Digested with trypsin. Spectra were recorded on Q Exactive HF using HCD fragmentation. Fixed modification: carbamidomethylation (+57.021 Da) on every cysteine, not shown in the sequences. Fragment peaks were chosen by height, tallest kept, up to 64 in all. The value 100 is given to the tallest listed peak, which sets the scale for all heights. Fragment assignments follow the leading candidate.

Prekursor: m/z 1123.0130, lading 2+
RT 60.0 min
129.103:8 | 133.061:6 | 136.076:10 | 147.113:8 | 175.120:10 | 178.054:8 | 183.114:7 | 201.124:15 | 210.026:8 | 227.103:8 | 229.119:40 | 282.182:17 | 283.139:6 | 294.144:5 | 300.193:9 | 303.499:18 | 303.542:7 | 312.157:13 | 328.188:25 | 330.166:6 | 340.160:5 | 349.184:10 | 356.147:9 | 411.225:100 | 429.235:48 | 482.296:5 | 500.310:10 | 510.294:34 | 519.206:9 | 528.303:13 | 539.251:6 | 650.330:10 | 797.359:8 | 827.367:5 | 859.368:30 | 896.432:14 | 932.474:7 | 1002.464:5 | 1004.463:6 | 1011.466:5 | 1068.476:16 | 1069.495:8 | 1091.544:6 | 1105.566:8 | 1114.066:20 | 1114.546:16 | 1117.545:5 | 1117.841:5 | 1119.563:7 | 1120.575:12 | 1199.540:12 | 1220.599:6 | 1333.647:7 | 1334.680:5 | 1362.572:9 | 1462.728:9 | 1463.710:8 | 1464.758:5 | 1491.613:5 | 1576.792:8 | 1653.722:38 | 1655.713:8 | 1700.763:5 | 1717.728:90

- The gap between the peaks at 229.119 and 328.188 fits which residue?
  A gap of 99.069 fits valine (V), residue mass 99.068.

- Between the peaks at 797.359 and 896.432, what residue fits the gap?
  The gap amounts to 99.073; the matching residue is valine (V) at residue mass 99.068.

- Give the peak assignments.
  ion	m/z
immonium Y	136.076
y1	175.120
a2	201.124
internal-PE	227.103
b2	229.119
a3	300.193
internal-EVT-H2O	312.157
b3	328.188
internal-EVT	330.166
y3	349.184
internal-PEE	356.147
b4-H2O	411.225
b4	429.235
a5	500.310
b5-H2O	510.294
internal-PEEY	519.206
b5	528.303
y6	650.330
y7	797.359
y15-CH4SO(2+)	827.367
y15(2+)	859.368
y8	896.432
y9	1011.466
y10	1068.476
y12	1362.572
y13	1491.613
y15-CH4SO	1653.722
y15	1717.728

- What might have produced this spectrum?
  1) VEVTVPEEYMGDVM[Oxidation]GMLSSR [0.95]

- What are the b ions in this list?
  b2, b3, b4 and b5.

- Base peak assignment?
  The annotation at m/z 411.225 is b4-H2O, which stands for the first 4 residues (VEVT), charge 1+ after loss of water.

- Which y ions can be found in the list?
  y1, y3, y6, y7, y8, y9, y10, y12, y13 and y15.